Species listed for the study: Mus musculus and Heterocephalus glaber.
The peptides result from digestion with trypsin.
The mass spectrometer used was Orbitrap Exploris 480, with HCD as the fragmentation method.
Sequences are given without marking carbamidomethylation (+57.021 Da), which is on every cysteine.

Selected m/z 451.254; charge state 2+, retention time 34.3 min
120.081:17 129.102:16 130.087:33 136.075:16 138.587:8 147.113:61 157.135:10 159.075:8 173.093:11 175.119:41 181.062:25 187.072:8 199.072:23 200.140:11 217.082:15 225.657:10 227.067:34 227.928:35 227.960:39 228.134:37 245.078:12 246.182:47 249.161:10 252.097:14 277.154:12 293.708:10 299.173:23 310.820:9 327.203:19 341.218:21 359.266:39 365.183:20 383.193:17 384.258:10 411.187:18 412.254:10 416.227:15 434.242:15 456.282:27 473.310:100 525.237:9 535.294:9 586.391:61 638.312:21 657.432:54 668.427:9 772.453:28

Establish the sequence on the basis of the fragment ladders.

The 2+ precursor ion, m/z 451.254, has neutral mass 900.493 Da.

We read the y series from the C-terminus, starting from water plus a proton (19.018):
y1 147.113: +128.095 = K
y2 246.182: +99.069 = V
y3 359.266: +113.084 = L/I
y4 473.310: +114.044 = N
y5 586.391: +113.081 = L/I
y6 657.432: +71.041 = A
y7 772.453: +115.021 = D
Step from the last y ion to MH+: 129.05 = E

EDALNLVK, calculated mass 900.492 Da, is the peptide that was matched. The masses do not tell L from I, so that choice is not read from the ladders.

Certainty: 99%
What each peak is: y1 147.113; y2 246.182; y3 359.266; y4 473.310; y5 586.391; y6 657.432; y7 772.453; b2 245.078; y1-H2O 129.102; y1-NH3 130.087; y4-NH3 456.282; b2-H2O 227.067; b4-H2O 411.187; b5-H2O 525.237; b6-H2O 638.312; a2 217.082; int(DA) 187.072; int(LN-CO) 200.140; int(LN) 228.134; int(ALN) 299.173; int(NLV) 327.203; int(LNL) 341.218; int(ALNL) 412.254